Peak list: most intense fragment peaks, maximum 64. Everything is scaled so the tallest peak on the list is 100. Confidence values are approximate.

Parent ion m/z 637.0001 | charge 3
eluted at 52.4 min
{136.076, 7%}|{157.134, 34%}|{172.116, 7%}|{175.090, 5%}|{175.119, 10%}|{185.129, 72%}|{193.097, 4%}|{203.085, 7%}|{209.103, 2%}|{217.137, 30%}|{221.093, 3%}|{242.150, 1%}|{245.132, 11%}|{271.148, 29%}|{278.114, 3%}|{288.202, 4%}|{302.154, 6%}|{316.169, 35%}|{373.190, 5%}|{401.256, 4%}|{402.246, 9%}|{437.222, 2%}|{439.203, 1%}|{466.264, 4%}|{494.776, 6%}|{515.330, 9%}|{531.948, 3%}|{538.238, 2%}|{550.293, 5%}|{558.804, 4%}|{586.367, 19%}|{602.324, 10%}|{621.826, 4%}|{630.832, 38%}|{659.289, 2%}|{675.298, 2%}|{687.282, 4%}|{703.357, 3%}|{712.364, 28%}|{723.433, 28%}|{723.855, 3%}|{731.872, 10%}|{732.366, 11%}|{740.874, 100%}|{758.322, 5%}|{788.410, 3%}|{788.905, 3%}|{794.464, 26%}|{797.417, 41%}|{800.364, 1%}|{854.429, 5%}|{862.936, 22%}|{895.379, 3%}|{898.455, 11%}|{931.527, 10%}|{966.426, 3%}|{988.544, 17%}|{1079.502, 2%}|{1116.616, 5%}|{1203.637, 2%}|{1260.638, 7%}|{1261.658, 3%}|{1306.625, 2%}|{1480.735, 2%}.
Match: IAMLGYGSQGHAHALNLR - almost certain
Mods: none | Elemental formula: C83H133N27O23S | Monoisotopic mass: 1907.9788 Da | Mass error: -0.2 ppm | Intensity explained: 88% | Bonds covered: 17 of 17 | From protein: Ketol-acid reductoisomerase (NADP(+)) (ilvC, A1B2W3) | Stretches of unproven order: none
Fragment assignments: [(175.119, "y(1)"), (288.202, "y(2)"), (402.246, "y(3)"), (515.330, "y(4)"), (586.367, "y(5)"), (723.433, "y(6)"), (794.464, "y(7)"), (931.527, "y(8)"), (466.264, "y(8)(2+)"), (988.544, "y(9)"), (494.776, "y(9)(2+)"), (558.804, "y(10)(2+)"), (1203.637, "y(11)"), (602.324, "y(11)(2+)"), (630.832, "y(12)(2+)"), (712.364, "y(13)(2+)"), (1480.735, "y(14)"), (740.874, "y(14)(2+)"), (797.417, "y(15)(2+)"), (531.948, "y(15)(3+)"), (862.936, "y(16)(2+)"), (898.455, "y(17)(2+)"), (185.129, "b(2)"), (316.169, "b(3)"), (550.293, "y(10)-17(2+)"), (621.826, "y(12)-18(2+)"), (703.357, "y(13)-18(2+)"), (731.872, "y(14)-18(2+)"), (732.366, "y(14)-17(2+)"), (788.410, "y(15)-18(2+)"), (788.905, "y(15)-17(2+)"), (854.429, "y(16)-17(2+)"), (157.134, "a(2)"), (175.090, "internal AM-28"), (193.097, "internal GY-28"), (203.085, "internal AM"), (209.103, "internal HA"), (217.137, "internal ML-28"), (221.093, "internal GY"), (245.132, "internal ML"), (278.114, "internal GYG"), (302.154, "internal MLG"), (373.190, "internal AMLG"), (136.076, "immonium Y")]

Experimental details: The sample is from Paracoccus denitrificans PD1222. Experimental condition: strain: PD1222; material: cells; time: mid-exponential phase; extract: SDS lysate, tryptic peptides (SP3). Enzymatic digestion was performed using trypsin. The spectra were recorded on Q Exactive.